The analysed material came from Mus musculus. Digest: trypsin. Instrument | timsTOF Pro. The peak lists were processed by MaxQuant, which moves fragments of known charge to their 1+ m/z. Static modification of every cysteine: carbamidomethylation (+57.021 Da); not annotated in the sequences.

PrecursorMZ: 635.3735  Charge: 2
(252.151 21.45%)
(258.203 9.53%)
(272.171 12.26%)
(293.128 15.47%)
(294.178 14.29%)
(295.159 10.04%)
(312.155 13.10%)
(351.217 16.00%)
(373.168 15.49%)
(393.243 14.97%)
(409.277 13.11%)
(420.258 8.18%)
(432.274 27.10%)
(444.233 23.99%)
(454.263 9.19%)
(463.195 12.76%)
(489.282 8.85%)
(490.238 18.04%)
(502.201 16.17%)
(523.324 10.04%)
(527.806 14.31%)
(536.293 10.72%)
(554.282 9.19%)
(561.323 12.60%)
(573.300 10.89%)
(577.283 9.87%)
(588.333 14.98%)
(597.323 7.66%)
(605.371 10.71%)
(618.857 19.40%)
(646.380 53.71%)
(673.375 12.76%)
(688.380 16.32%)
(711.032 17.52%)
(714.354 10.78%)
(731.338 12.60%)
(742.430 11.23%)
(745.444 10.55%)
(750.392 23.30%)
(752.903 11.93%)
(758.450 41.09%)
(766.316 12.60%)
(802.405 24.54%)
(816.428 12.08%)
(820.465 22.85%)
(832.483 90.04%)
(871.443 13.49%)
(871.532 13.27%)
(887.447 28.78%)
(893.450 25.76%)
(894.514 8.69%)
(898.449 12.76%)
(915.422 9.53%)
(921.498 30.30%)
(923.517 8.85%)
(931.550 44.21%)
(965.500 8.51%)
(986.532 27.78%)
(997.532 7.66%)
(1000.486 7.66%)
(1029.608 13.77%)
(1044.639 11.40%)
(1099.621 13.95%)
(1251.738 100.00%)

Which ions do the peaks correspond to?
y4: 432.274
y6: 646.380
y7: 745.444
y8: 832.483
y9: 931.550
y10: 1044.639
b4-18: 420.258
b8-18: 820.465
b9-18: 921.498

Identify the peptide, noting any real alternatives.
QPLVSVVDTLAK
Confidence: 99%
Next best: none

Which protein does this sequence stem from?
V-type proton ATPase subunit C 2 (Atp6v1c2, Q99L60), residues 115 to 126.

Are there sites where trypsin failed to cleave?
No.

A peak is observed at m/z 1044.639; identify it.
The ion observed at m/z 1044.639 is y10. It represents the last 10 residues (LVSVVDTLAK), charge 1+.

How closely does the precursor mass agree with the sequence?
Calculation gives m/z 635.3743, hence an error of -1.2 ppm.